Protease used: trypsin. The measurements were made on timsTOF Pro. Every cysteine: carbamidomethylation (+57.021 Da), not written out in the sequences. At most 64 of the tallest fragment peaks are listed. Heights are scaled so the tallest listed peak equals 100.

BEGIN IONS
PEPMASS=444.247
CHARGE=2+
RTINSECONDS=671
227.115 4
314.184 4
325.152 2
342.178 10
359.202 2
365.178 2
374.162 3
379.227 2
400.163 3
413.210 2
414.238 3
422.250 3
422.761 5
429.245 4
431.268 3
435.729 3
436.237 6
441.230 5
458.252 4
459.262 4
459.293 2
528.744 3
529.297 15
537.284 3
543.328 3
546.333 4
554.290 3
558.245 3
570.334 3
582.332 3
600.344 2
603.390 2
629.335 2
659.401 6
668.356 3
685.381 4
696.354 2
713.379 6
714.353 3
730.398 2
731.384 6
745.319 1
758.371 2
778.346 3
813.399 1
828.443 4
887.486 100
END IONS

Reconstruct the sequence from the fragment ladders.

The precursor, m/z 444.247 with charge state 2+, has neutral mass 886.479 Da.

The y series goes from the C-terminus, and its starting value is water plus a proton (19.018):
y? 359.202: +340.184 = an open gap
y? 543.328: +184.126 = possibly A + L/I
y? 600.344: +57.016 = G
y? 731.384: +131.040 = M
Delta (MH+ - last y): 156.10 = R

b ladder as read from the N-terminus, with a proton (1.007) as the base:
b? 458.252: +457.245 = an open gap
b? 529.297: +71.045 = A
b? 713.379: +184.082 = possibly P + S
Last b ion to whole peptide (MH+, less water): 156.10 = R

Between the cleavages of b 458.252 and y 543.328, by the precursor mass: 113.09 = L/I

So far the sequence reads RMGLA<gap 184.082>R, with masses in place of the unread parts. L = Leu or Ile.

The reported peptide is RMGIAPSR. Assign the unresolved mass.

184.082 Da is PS, whose residues add up to 184.085.
Calculated mass 886.481 Da; observed 886.479 Da.

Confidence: almost certain
Peak identities: 342.178: y(3)-NH3; 359.202: y(3); 413.210: y(4)-NH3; 435.729: parent-NH3++; 441.230: b(4)-NH3; 458.252: b(4); 529.297: b(5); 543.328: y(5); 582.332: y(6)-H2O; 600.344: y(6); 685.381: a(7); 696.354: b(7)-NH3; 713.379: b(7); 714.353: y(7)-NH3; 731.384: y(7); 887.486: parent